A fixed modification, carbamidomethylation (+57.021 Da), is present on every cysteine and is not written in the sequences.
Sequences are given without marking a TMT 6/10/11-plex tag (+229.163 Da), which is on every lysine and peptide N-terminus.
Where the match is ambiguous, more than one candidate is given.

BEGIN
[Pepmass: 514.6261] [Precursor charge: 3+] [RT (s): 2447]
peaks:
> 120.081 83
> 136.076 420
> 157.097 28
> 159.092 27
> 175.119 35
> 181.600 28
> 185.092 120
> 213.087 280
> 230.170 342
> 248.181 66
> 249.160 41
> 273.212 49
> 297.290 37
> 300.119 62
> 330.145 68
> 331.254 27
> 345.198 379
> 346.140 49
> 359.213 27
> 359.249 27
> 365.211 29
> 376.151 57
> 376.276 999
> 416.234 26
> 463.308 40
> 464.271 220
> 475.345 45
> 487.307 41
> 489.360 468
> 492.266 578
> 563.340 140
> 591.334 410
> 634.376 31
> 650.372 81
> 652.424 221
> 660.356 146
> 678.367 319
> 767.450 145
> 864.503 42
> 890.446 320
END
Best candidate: DFVSPDYLK
Match confidence: confident, 99%
Formula: C67[13C]8H114N12[15N]2O20 | Precursor mass error: +1.4 ppm | Matched intensity: 90% | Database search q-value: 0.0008 | Observed mass: 1540.856 Da
Fragment ions: {"376.28": "y1", "492.27": "b2", "489.36": "y2", "136.08": "imm(Y)", "591.33": "b3", "345.20": "b1", "230.17": "cleaved tag", "890.45": "b6", "678.37": "b4", "213.09": "internal PD", "652.42": "y3", "464.27": "a2", "660.36": "b4-H2O", "767.45": "y4", "563.34": "a3", "185.09": "internal SP", "120.08": "imm(F)", "650.37": "a4", "300.12": "internal SPD", "376.15": "internal PDY", "864.50": "y5", "157.10": "internal SP-CO", "359.25": "y1-NH3"}

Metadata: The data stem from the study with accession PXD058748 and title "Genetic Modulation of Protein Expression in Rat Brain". The sample was taken from Rattus norvegicus. Experimental condition: material: whole brain. The proteins were cleaved with trypsin. Spectra were recorded on Orbitrap Fusion using HCD fragmentation.